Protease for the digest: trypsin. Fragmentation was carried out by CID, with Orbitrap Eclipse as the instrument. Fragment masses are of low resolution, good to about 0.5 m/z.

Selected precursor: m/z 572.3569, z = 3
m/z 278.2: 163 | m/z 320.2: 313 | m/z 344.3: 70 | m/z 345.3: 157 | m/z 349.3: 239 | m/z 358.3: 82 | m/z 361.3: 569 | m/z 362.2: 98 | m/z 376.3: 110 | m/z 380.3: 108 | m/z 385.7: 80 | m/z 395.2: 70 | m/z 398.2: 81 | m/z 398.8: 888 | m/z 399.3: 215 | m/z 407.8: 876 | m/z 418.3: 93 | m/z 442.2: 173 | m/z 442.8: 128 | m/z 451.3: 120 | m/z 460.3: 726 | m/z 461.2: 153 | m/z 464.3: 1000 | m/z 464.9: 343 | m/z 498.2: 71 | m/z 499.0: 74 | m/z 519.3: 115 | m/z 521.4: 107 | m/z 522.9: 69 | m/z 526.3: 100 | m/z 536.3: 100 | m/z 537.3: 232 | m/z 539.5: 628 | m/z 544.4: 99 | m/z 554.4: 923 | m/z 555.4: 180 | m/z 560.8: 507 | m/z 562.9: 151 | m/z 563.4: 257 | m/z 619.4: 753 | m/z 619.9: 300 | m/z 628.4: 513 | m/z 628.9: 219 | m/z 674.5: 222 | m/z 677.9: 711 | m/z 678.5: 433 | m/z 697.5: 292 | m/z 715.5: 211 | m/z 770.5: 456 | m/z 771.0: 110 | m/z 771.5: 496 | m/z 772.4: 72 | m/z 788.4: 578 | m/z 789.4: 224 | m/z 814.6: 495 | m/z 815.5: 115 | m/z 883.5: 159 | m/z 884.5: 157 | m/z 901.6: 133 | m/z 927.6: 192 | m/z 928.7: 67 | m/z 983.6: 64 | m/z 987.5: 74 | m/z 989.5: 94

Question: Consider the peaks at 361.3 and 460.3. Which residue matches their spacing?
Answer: The gap amounts to 99.0; the matching residue is valine (V) at residue mass 99.1.

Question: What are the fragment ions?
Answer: y(2)-NH3 344.3; y(2) 361.3; y(2) 13C 362.2; y(6)^2 395.2; b(1) 418.3; y(3)-H2O or y(7)-H2O^2 442.2; y(7)^2 451.3; y(3) 460.3; y(3) 13C 461.2; b(6)^2 464.3; b(7)^2 521.4; y(9)^2 544.4; b(8)-H2O^2 562.9; b(9)-H2O^2 619.4; b(9)^2 or b(3) 628.4; y(5) 674.5; b(10)^2 677.9; b(4)-H2O 697.5; b(4) 715.5; b(11)^2 771.5; y(6) 788.4; y(6) 13C 789.4; b(5) 814.6; b(5) 13C 815.5; y(7)-H2O 883.5; y(7) 901.6; b(6) 927.6; b(6) 13C 928.7; y(8)-NH3 983.6

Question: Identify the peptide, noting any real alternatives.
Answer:
1. [TMTpro]-LPLSVLNTLVWR (0.99)

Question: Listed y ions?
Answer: y2, y3, y5, y6, y7 and y9.